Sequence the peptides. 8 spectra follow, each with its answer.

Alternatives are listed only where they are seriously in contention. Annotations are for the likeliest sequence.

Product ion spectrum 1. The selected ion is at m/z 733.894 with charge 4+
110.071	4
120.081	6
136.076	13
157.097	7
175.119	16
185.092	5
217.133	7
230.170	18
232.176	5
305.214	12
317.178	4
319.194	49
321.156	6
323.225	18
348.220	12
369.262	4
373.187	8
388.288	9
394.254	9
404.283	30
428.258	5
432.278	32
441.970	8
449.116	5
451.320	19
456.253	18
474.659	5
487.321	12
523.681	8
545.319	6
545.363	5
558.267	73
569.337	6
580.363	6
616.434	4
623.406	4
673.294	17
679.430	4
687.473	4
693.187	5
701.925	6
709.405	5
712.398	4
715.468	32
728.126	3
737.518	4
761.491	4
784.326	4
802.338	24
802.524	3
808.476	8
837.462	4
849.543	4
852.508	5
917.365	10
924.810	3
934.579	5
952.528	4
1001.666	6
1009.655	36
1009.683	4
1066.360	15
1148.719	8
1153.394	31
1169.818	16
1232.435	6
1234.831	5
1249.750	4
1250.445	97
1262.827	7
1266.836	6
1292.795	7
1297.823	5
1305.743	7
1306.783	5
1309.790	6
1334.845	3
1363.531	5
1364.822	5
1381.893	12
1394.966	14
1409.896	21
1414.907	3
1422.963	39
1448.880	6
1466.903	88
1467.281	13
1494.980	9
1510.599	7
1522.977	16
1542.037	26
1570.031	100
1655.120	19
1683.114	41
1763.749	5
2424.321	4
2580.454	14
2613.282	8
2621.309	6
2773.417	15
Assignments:
175.119,y_1
558.267,y_4
673.294,y_5
802.338,y_6
917.365,y_7
1066.360,y_8
1153.394,y_9
1250.445,y_10
1363.531,y_11
1510.599,y_12
1763.749,y_15
737.518,b_1
369.262,b_1 2+
1169.818,b_2
441.970,b_4 3+
1422.963,b_5
1570.031,b_6
1683.114,b_7
321.156,y_2-NH3
784.326,y_6-H2O
1232.435,y_10-H2O
1394.966,a_5
1542.037,a_6
1655.120,a_7
449.116,internal-PSC[+45.9877]D
693.187,internal-PSC[+45.9877]DED
120.081,immonium F
136.076,immonium Y
305.214,whole tag
First choice: [+304.2071]-K[+304.2071]K[+304.2071]PGVFIPSC[+45.9877]DEDGYYR
P(correct): 90%
Measured neutral mass: 2931.547 Da

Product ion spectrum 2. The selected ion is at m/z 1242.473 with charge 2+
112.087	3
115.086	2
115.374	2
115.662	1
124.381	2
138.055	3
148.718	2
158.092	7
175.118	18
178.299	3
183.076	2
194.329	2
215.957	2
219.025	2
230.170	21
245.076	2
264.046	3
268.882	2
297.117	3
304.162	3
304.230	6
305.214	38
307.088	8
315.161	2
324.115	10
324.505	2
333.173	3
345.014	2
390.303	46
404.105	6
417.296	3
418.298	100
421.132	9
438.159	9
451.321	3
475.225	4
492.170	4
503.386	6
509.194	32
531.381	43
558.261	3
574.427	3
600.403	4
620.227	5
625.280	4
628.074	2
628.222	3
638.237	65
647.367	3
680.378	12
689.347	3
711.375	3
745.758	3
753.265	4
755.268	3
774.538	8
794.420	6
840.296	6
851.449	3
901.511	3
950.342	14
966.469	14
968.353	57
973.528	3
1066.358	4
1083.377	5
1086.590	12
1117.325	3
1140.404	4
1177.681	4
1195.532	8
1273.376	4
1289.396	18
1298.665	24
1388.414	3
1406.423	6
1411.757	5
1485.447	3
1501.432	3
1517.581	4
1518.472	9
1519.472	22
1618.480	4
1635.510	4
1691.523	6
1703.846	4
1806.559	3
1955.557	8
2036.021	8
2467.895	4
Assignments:
175.118,y_1
324.115,y_2
438.159,y_3
509.194,y_4
638.237,y_5
753.265,y_6
840.296,y_7
968.353,y_8
1083.377,y_9
1140.404,y_10
1289.396,y_11
1518.472,y_13
418.298,b_1
531.381,b_2
680.378,b_3
794.420,b_4
851.449,b_5
966.469,b_6
1195.532,b_8
158.092,y_1-NH3
307.088,y_2-NH3
421.132,y_3-NH3
492.170,y_4-NH3
620.227,y_5-H2O
950.342,y_8-H2O
1066.358,y_9-NH3
1501.432,y_13-NH3
390.303,a_1
503.386,a_2
245.076,internal-DE
264.046,internal-C[+45.9877]N
112.087,immonium R-NH3
305.214,whole tag
First choice: [+304.2071]-LLC[+45.9877]NGDNDC[+45.9877]GDQSDEANC[+45.9877]R
P(correct): 90%
Measured neutral mass: 2482.931 Da

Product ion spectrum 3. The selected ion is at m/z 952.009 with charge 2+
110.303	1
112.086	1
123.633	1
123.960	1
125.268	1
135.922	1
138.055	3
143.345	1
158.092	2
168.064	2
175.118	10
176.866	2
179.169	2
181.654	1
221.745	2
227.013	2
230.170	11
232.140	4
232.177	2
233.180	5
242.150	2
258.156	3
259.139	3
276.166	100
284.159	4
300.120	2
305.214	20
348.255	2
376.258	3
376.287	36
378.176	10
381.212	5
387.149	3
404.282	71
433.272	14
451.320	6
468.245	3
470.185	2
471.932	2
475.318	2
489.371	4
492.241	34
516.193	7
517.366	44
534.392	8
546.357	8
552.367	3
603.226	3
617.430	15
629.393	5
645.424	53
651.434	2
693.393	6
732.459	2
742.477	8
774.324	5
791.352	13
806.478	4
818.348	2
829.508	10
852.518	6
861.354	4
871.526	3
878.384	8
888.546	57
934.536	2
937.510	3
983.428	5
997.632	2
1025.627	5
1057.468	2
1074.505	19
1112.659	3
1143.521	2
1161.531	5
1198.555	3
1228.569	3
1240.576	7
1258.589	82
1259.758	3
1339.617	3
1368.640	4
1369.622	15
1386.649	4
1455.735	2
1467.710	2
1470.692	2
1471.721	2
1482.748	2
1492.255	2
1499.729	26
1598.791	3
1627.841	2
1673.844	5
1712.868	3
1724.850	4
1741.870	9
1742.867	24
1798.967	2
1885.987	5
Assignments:
175.118,y_1
276.166,y_2
492.241,y_4
791.352,y_7
878.384,y_8
1074.505,y_10
1161.531,y_11
1258.589,y_12
1386.649,y_13
1499.729,y_14
404.282,b_1
517.366,b_2
645.424,b_3
742.477,b_4
829.508,b_5
1025.627,b_7
1112.659,b_8
1627.841,b_13
158.092,y_1-NH3
258.156,y_2-H2O
259.139,y_2-NH3
774.324,y_7-NH3
861.354,y_8-NH3
1057.468,y_10-NH3
1143.521,y_11-H2O
1240.576,y_12-H2O
1368.640,y_13-H2O
1369.622,y_13-NH3
376.287,a_1
489.371,a_2
617.430,a_3
997.632,a_7
242.150,internal-LQ
284.159,internal-SPV
300.120,internal-PSD
381.212,internal-PSPV
387.149,internal-SPSD
468.245,internal-PSPVS
516.193,internal-PSDTD
112.086,immonium R-NH3
305.214,whole tag
First choice: [TMTpro]-VLQPSPVSPSDTDTR
P(correct): 99%
Molecular formula: C75[13C]7H136N20[15N]2O29; Intensity explained: 70%; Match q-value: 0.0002; Measured neutral mass: 1902.003 Da

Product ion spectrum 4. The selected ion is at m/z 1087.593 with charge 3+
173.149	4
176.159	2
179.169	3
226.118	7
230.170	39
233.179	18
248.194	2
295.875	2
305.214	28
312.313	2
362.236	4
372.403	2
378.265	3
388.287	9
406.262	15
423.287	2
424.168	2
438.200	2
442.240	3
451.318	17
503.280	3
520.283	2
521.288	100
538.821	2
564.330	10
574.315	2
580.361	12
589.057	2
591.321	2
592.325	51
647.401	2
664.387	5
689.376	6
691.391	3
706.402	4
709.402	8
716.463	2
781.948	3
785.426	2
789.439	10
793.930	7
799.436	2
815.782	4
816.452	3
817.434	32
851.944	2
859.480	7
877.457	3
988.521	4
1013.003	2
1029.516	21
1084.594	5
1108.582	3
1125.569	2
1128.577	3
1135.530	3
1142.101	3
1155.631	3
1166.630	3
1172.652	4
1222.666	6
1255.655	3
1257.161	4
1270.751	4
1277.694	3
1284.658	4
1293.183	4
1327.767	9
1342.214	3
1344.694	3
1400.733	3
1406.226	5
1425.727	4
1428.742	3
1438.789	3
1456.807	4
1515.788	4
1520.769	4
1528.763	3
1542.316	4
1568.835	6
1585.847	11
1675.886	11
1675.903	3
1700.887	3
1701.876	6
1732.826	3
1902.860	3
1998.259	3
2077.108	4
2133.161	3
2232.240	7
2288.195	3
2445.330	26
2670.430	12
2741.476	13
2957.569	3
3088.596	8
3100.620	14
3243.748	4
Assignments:
451.318,y_1
580.361,y_2
709.402,y_3
1270.751,y_5
1327.767,y_6
664.387,y_6 2+
1456.807,y_7
1585.847,y_8
1700.887,y_9
2133.161,y_10
2232.240,y_11
1222.666,y_13 2+
406.262,b_1
521.288,b_2
592.325,b_3
689.376,b_4
817.434,b_5
1029.516,b_7
1128.577,b_8
1675.903,b_10
691.391,y_3-H2O
1438.789,y_7-H2O
1568.835,y_8-NH3
1277.694,y_14-H2O 2+
503.280,b_2-H2O
574.315,b_3-H2O
378.265,a_1
564.330,a_3
789.439,a_5
226.118,internal-PQ
438.200,internal-PQPD
647.401,internal-DVK[TMTpro]
859.480,internal-PDVK[TMTpro]D
988.521,internal-PDVK[TMTpro]DE
305.214,whole tag
First choice: [TMTpro]-TDAPQPDVK[TMTpro]DEEGK[TMTpro]EEEK[TMTpro]
P(correct): 99%
Molecular formula: C116[13C]28H234N26[15N]8O49; Intensity explained: 56%; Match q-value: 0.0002; Measured neutral mass: 3259.757 Da

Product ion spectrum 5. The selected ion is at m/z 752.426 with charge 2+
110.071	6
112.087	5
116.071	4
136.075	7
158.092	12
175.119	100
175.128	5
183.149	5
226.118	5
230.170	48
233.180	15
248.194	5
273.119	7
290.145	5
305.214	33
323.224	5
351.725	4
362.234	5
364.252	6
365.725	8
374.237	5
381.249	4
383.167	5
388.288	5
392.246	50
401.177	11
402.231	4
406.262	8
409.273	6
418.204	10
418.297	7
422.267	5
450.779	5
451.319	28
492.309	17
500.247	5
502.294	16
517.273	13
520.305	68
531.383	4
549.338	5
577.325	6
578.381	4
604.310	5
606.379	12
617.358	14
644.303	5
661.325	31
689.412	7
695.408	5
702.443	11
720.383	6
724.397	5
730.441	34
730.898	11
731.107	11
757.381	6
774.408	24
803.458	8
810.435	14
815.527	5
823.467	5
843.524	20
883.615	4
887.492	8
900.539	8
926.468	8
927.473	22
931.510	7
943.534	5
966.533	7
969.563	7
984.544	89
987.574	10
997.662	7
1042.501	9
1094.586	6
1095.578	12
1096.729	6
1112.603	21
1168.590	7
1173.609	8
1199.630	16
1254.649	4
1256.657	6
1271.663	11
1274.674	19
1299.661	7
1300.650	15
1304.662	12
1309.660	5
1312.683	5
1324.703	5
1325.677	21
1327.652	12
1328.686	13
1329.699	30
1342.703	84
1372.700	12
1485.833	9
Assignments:
175.119,y_1
290.145,y_2
418.204,y_3
517.273,y_4
604.310,y_5
661.325,y_6
774.408,y_7
887.492,y_8
984.544,y_9
1112.603,y_10
392.246,b_1
520.305,b_2
617.358,b_3
730.441,b_4
843.524,b_5
900.539,b_6
987.574,b_7
158.092,y_1-NH3
273.119,y_2-NH3
401.177,y_3-NH3
500.247,y_4-NH3
644.303,y_6-NH3
757.381,y_7-NH3
966.533,y_9-H2O
1094.586,y_10-H2O
1095.578,y_10-NH3
502.294,b_2-H2O
969.563,b_7-H2O
364.252,a_1
492.309,a_2
702.443,a_4
815.527,a_5
226.118,internal-QP
381.249,internal-PLLG
112.087,immonium R-NH3
305.214,whole tag
First choice: [TMTpro]-SQPLLGSVQDR
P(correct): 99%
Molecular formula: C58[13C]7H111N17[15N]2O21; Intensity explained: 51%; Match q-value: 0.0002; Measured neutral mass: 1502.837 Da

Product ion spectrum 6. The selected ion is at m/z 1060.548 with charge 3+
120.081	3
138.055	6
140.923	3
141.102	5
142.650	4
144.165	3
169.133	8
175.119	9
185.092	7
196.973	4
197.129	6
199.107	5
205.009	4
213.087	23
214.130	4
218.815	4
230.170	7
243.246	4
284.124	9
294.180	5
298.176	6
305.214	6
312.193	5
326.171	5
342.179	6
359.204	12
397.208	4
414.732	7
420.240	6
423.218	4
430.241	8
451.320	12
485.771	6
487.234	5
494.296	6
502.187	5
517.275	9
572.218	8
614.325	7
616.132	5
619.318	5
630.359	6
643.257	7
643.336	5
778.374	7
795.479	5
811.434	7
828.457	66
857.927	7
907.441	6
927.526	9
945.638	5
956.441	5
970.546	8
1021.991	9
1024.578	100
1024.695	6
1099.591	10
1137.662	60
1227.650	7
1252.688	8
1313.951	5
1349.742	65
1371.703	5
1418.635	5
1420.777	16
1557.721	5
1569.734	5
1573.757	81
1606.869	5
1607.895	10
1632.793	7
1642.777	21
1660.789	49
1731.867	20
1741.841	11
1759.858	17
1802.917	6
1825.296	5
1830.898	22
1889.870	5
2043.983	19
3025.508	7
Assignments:
175.119,y_1
359.204,y_3
430.241,y_4
517.275,y_5
630.359,y_6
828.457,y_8
414.732,y_8 2+
927.526,y_9
1024.578,y_10
1137.662,y_11
1252.688,y_12
1349.742,y_13
1420.777,y_14
1606.869,y_16
970.546,b_5
485.771,b_5 2+
1099.591,b_6
1227.650,b_7
614.325,b_7 2+
1371.703,b_9
1573.757,b_11
1660.789,b_12
1759.858,b_13
1830.898,b_14
1021.991,b_16 2+
342.179,y_3-NH3
811.434,y_8-NH3
778.374,b_11-H2O 2+
1642.777,b_12-H2O
1741.841,b_13-H2O
907.441,b_14-NH3 2+
1632.793,a_12
1731.867,a_13
169.133,internal-PV-CO
185.092,internal-PS
197.129,internal-PV
199.107,internal-PT
213.087,internal-PD
284.124,internal-APD
294.180,internal-PVP
298.176,internal-VPT
312.193,internal-PTL
326.171,internal-PDL
397.208,internal-APDL
120.081,immonium F
305.214,whole tag
First choice: [TMTpro]-RSQFFEQGSSDSVAPDLPVPTLSAPSR
P(correct): 99%
Molecular formula: C133[13C]7H220N36[15N]2O46; Intensity explained: 78%; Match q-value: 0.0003; Measured neutral mass: 3178.622 Da

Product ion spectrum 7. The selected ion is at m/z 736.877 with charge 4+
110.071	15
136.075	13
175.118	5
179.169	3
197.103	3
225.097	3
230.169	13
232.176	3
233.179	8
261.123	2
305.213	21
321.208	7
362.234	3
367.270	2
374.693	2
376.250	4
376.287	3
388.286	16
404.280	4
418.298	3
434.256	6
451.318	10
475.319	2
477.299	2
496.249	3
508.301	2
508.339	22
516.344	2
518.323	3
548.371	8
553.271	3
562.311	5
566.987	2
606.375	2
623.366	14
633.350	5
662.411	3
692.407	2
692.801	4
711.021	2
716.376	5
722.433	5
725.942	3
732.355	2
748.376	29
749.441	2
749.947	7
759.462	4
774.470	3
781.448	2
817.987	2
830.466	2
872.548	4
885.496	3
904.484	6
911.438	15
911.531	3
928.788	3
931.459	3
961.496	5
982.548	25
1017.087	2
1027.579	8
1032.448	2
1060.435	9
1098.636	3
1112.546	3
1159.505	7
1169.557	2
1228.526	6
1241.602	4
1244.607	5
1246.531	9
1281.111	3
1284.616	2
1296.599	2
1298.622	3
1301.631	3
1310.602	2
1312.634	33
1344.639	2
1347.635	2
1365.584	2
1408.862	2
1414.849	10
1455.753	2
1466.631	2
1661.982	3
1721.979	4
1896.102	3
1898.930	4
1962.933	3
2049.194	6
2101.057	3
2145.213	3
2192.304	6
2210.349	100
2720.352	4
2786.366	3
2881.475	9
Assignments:
451.318,y_1
508.339,y_2
623.366,y_3
722.433,y_4
885.496,y_5
982.548,y_6
1414.849,y_7
781.448,y_8 2+
566.987,y_9 3+
434.256,b_1
562.311,b_2
633.350,b_3
748.376,b_4
911.438,b_5
1060.435,b_6
1159.505,b_7
1246.531,b_8
1962.933,b_11
749.441,y_8-CH4SO 2+
1721.979,y_10-CH4SO
1228.526,b_8-H2O
1365.584,b_9-H2O
1466.631,b_10-CH4SO
1898.930,b_11-CH4SO
110.071,immonium H
136.075,immonium Y
305.213,whole tag
First choice: [+304.2071]-EQADYC[+45.9877]VSHM[+15.9949]K[+304.2071]PYVDGK[+304.2071]
P(correct): 90%
Measured neutral mass: 2943.479 Da

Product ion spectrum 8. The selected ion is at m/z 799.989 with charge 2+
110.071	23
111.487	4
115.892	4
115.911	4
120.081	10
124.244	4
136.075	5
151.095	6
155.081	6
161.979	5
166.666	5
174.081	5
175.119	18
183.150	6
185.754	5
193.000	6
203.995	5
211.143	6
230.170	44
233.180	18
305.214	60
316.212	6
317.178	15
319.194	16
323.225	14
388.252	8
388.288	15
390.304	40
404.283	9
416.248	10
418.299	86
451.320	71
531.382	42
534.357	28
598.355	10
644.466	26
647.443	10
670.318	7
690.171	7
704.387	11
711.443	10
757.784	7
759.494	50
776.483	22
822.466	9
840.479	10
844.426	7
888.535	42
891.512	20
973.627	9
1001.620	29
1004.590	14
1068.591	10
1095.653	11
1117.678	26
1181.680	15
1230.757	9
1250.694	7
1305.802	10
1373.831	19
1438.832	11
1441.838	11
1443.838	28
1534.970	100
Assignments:
451.320,y_1
598.355,y_2
711.443,y_3
840.479,y_4
1068.591,y_6
1181.680,y_7
418.299,b_1
531.382,b_2
644.466,b_3
759.494,b_4
888.535,b_5
1001.620,b_6
534.357,y_2-CH4SO
647.443,y_3-CH4SO
776.483,y_4-CH4SO
822.466,y_4-H2O
891.512,y_5-CH4SO
1004.590,y_6-CH4SO
1117.678,y_7-CH4SO
390.304,a_1
973.627,a_6
305.214,whole tag
First choice: [TMTpro]-ILLDELM[Oxidation]K[TMTpro]
P(correct): 99%
Molecular formula: C60[13C]14H129N11[15N]4O20S; Intensity explained: 55%; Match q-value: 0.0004; Measured neutral mass: 1597.963 Da

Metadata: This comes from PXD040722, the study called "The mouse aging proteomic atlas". The sample was obtained from Mus musculus. The proteins had been digested by trypsin. The mass spectrometer was Orbitrap Fusion Lumos.